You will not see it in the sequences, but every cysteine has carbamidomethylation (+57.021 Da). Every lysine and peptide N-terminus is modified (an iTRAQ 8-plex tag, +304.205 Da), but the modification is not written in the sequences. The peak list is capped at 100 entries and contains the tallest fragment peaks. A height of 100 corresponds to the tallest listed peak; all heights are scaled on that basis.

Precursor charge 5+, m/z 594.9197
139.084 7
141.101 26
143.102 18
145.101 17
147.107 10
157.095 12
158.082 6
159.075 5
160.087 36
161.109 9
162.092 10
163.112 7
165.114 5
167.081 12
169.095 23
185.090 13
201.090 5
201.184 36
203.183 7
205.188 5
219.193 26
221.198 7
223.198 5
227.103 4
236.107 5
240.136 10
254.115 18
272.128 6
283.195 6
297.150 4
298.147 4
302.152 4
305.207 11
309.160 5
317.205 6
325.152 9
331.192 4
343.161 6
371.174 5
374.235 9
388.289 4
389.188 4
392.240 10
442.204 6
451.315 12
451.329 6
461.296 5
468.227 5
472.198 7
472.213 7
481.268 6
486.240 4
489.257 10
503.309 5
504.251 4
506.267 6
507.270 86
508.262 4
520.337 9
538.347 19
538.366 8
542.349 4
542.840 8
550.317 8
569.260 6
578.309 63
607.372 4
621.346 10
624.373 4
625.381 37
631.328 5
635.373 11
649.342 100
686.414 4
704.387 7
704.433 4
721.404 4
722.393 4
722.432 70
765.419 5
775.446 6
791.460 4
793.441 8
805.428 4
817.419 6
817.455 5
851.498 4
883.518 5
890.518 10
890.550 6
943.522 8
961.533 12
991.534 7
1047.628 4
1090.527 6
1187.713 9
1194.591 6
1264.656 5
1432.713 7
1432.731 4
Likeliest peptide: SDAAPAASDSKPSSAEPAPSSK
Confidence: high, 99%
Formula: C105[13C]21H208N33[15N]3O45 | Precursor mass error: -3.0 ppm | Intensity explained: 52% | Backbone bonds with an ion: 13 of 21 | Protein match: Brain acid soluble protein 1 (Basp1, Q91XV3) | Protein's organism: Mus musculus | Observed mass: 2969.562 Da | Order not shown by the fragments: P5-A6, A7-D9, S10-K11, S13-E16, P17-A18
Explained peaks: 649.342 = b4+; 507.270 = b2+; 722.432 = y4+; 578.309 = b3+; 625.381 = y3+; 141.101 = internal-AP-CO; 169.095 = internal-AP; 538.347 = y2+; 185.090 = internal-PS; 451.315 = y1+; 167.081 = internal-PS-H2O; 157.095 = internal-PS-CO; 489.257 = b2-H2O+; 392.240 = b1+; 621.346 = a4+; 890.518 = y6+; 520.337 = y2-H2O+; 550.317 = a3+; 472.198 = internal-PSSAE; 817.419 = b6+; 1090.527 = b9+; 343.161 = internal-PSSA; 775.446 = y5-H2O+; 159.075 = internal-AS; 631.328 = b4-H2O+; 1264.656 = y10+; 227.103 = internal-EP; 722.393 = internal-SDSK; 704.433 = y4-H2O+; 805.428 = b11++; 607.372 = y3-H2O+

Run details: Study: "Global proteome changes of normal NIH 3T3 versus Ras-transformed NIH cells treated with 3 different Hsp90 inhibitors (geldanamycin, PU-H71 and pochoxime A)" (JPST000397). The sample comes from Mus musculus. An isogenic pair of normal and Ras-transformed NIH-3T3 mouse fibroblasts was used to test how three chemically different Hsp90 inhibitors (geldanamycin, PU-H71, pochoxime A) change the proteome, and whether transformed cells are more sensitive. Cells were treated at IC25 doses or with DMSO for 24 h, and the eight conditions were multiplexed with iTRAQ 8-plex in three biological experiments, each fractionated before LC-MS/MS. Experimental condition: material: cultured fibroblast cells; time: 24 h treatment; medium: DMEM with 10% fetal bovine serum; mixed in run: normal NIH-3T3 and Ras-transformed NIH-3T3 cells treated with vehicle (DMSO), geldanamycin, PU-H71 or pochoxime A. Proteins were subjected to digestion with trypsin. Measured on TripleTOF 5600.